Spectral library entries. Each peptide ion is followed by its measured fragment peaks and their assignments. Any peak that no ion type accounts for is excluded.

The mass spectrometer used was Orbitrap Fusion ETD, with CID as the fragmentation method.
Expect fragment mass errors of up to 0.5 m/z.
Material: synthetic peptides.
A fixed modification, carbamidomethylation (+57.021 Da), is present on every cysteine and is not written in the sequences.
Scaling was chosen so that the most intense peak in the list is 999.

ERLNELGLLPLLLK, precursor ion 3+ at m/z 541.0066
{348.9, 167} y6++
{378.3, 236} b6++
{405.7, 999} y7++
{434.1, 223} y8++
{463.1, 473} b8++
{490.7, 169} y9++
{511.1, 553} b9-H2O++
{519.8, 983} b9++
{583.4, 845} y5
{584.4, 415} y5 13C
{642.4, 112} b5
{696.5, 391} y6
{697.5, 221} y6 13C
{755.4, 118} b6
{812.4, 132} b7
{866.7, 371} y8
{867.6, 189} y8 13C
{925.6, 109} b8
Estimated confidence: confident, 99%

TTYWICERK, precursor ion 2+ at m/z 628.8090
{203.1, 28} b2
{303.2, 145} y2
{348.2, 156} b3-H2O
{366.2, 51} b3
{432.3, 51} y3
{446.6, 135} y6++
{528.0, 999} y7++
{534.3, 32} b4-H2O
{552.3, 112} b4
{553.2, 27} b4 13C
{574.4, 48} y4-H2O
{578.3, 97} y8++
{592.3, 436} y4
{593.3, 106} y4 13C
{619.7, 180} prec-H2O++
{647.4, 24} b5-H2O
{665.4, 32} b5
{687.4, 37} y5-H2O
{705.4, 494} y5
{706.4, 135} y5 13C
{873.5, 25} y6-H2O
{874.5, 30} y6-NH3
{891.5, 510} y6
{892.5, 181} y6 13C
{926.4, 23} a7
{936.4, 22} b7-H2O
{954.4, 26} b7
{1054.5, 236} y7
{1055.5, 92} y7 13C
{1110.5, 61} b8
{1111.5, 31} b8 13C
Estimated confidence: confident, 99%

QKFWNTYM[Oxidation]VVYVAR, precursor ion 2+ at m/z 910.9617
{404.3, 24} b3
{508.3, 107} y4
{509.3, 14} y4 13C
{573.3, 32} b4-NH3
{687.4, 20} b5-NH3
{706.4, 30} y6
{853.5, 50} y7
{854.4, 14} y7 13C
{902.3, 999} prec-H2O++
{1016.5, 75} y8
{1017.5, 27} y8 13C
{1117.6, 79} y9
{1118.5, 34} y9 13C
{1231.5, 127} y10
{1232.5, 50} y10 13C
{1296.6, 30} b10-NH3
{1313.6, 25} b10
{1314.7, 12} b10 13C
{1417.6, 97} y11
{1418.7, 41} y11 13C
{1564.7, 102} y12
{1565.7, 59} y12 13C
{1575.7, 14} b12
Estimated confidence: confident, 99%

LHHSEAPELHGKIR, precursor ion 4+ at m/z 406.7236
{251.2, 88} b2
{288.4, 109} y2
{317.4, 755} y8+++
{338.3, 583} b6++
{362.4, 973} y6++
{370.2, 99} b3-H2O
{388.4, 272} b3
{417.9, 70} y7-H2O++
{451.4, 399} b8++
{473.3, 253} y4
{474.3, 99} y4 13C
{475.3, 999} b4 or y8++
{504.5, 778} y13+++
{507.9, 97} b9++
{511.0, 664} y9++
{575.4, 69} y10++
{619.1, 101} y11++
{675.3, 124} b6
Estimated confidence: confident, 99%

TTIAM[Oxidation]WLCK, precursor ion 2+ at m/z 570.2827
{175.1, 47} a2
{203.1, 110} b2
{298.2, 174} b3-H2O
{307.1, 196} y2
{387.2, 48} b4
{420.2, 72} y3
{469.5, 511} y7++
{516.4, 81} b5-H2O
{534.2, 99} b5
{561.2, 999} prec-H2O++
{606.4, 149} y4
{607.3, 44} y4 13C
{753.4, 239} y5
{754.4, 85} y5 13C
{815.4, 101} b7-H2O
{816.5, 45} b7-H2O 13C
{824.4, 554} y6
{825.4, 206} y6 13C
{833.4, 94} b7
{937.5, 491} y7
{938.5, 202} y7 13C
{975.5, 56} b8-H2O
{976.6, 40} b8-H2O 13C
{993.5, 130} b8
{994.5, 61} b8 13C
Estimated confidence: confident, 99%

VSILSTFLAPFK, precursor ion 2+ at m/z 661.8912
{282.2, 76} b3-H2O
{391.3, 348} y3
{462.3, 323} y4
{463.3, 80} y4 13C
{575.5, 134} y5
{583.4, 88} b6-H2O
{653.1, 999} prec-H2O++
{722.5, 123} y6
{823.5, 208} y7
{861.5, 91} b8
{910.5, 308} y8
{911.4, 169} y8 13C
{914.5, 78} b9-H2O
{932.5, 124} b9
{1023.6, 223} y9
{1024.5, 160} y9 13C
Estimated confidence: confident, 99%